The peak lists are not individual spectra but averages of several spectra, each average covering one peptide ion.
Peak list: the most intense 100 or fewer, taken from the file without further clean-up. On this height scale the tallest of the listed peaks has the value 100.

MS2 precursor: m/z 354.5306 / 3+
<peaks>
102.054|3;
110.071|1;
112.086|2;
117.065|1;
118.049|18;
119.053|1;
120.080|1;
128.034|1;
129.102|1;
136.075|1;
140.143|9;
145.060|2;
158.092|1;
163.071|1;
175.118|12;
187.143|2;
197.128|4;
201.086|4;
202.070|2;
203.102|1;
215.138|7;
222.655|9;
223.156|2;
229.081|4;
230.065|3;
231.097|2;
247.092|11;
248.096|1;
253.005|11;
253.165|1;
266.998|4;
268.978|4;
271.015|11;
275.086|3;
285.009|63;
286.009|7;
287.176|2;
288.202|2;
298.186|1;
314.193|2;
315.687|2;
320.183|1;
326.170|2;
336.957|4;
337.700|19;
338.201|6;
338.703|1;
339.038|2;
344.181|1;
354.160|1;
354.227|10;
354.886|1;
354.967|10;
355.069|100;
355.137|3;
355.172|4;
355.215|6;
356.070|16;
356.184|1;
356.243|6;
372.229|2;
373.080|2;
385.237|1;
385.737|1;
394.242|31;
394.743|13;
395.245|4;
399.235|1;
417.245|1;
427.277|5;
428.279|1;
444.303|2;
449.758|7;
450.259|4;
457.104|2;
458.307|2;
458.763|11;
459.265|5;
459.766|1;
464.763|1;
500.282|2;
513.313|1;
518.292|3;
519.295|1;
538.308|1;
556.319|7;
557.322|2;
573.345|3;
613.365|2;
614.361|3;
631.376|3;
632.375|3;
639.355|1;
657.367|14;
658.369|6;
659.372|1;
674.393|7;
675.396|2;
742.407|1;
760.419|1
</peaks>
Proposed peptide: [Acetyl]-MTLTERLR (99%)
Mods: acetylation on the N-terminus
Calculated mass: 1060.5699 Da
Share of listed intensity explained: 29%
Bond coverage: 6 of 7
Protein match: Sterol regulatory element-binding protein cleavage-activating protein (SCAP, Q12770)
Protein positions: 1-8
Marked peaks: 394.242: y6^2+, 337.700: y5^2+, 657.367: y5-NH3, 394.743: y6^2+ M+1, 175.118: y1, 222.655: y3^2+, 556.319: y4-NH3, 674.393: y5, 338.201: y5^2+ M+1, 658.369: y5-NH3 M+1, 427.277: y3-NH3, 395.245: y6^2+ M+2, 102.054: imm. E, 573.345: y4, 675.396: y5 M+1, 500.282: internal LTER, 557.322: y4-NH3 M+1, 288.202: y2, 223.156: y3^2+ M+1, 444.303: y3, 287.176: y4^2+, 326.170: internal LTE-H2O, 112.086: imm. R-NH3, 385.237: y6-H2O^2+, 338.703: y5^2+ M+2, 659.372: y5-NH3 M+2, 428.279: y3-NH3 M+1, 158.092: y1-NH3, 344.181: internal LTE, 399.235: internal ERL, 385.737: y6-H2O^2+ M+1

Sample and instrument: Species sampled: Homo sapiens. MS/MS fragmentation: HCD.